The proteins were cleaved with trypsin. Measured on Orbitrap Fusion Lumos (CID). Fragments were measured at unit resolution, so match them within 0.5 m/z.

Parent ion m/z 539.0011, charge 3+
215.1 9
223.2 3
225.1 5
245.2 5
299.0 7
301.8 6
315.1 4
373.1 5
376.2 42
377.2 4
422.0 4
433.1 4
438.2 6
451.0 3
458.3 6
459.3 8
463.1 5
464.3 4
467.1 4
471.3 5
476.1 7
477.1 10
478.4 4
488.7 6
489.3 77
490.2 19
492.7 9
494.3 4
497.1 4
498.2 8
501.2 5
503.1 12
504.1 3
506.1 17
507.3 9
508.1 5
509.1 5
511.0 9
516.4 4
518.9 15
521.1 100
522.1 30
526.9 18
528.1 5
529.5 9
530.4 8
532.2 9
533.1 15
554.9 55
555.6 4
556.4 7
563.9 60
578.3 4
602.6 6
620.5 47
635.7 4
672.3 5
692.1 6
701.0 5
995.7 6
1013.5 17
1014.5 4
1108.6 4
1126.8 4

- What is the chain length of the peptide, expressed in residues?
  It contains 13 residues.

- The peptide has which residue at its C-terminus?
  K (lysine).

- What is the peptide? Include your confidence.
  TLLDILADGTILK[TMT6plex]
Assignment confidence: very high

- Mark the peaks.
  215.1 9 b2
223.2 3 n/a
225.1 5 n/a
245.2 5 y2(2+)
299.0 7 n/a
301.8 6 y3(2+)
315.1 4 n/a
373.1 5 n/a
376.2 42 y1
377.2 4 y1 isotope
422.0 4 n/a
433.1 4 n/a
438.2 6 y6(2+)
451.0 3 n/a
458.3 6 n/a
459.3 8 n/a
463.1 5 n/a
464.3 4 n/a
467.1 4 n/a
471.3 5 y2-18
476.1 7 n/a
477.1 10 n/a
478.4 4 n/a
488.7 6 n/a
489.3 77 y2
490.2 19 y2 isotope
492.7 9 n/a
494.3 4 n/a
497.1 4 n/a
498.2 8 n/a
501.2 5 n/a
503.1 12 n/a
504.1 3 n/a
506.1 17 n/a
507.3 9 n/a
508.1 5 n/a
509.1 5 n/a
511.0 9 n/a
516.4 4 n/a
518.9 15 n/a
521.1 100 n/a
522.1 30 n/a
526.9 18 n/a
528.1 5 n/a
529.5 9 n/a
530.4 8 n/a
532.2 9 n/a
533.1 15 parent-18(3+)
554.9 55 b11-18(2+)
555.6 4 n/a
556.4 7 b5
563.9 60 b11(2+)
578.3 4 n/a
602.6 6 n/a
620.5 47 b12(2+)
635.7 4 n/a
672.3 5 n/a
692.1 6 n/a
701.0 5 y11(2+)
995.7 6 n/a
1013.5 17 b10
1014.5 4 b10 isotope
1108.6 4 b11-18
1126.8 4 n/a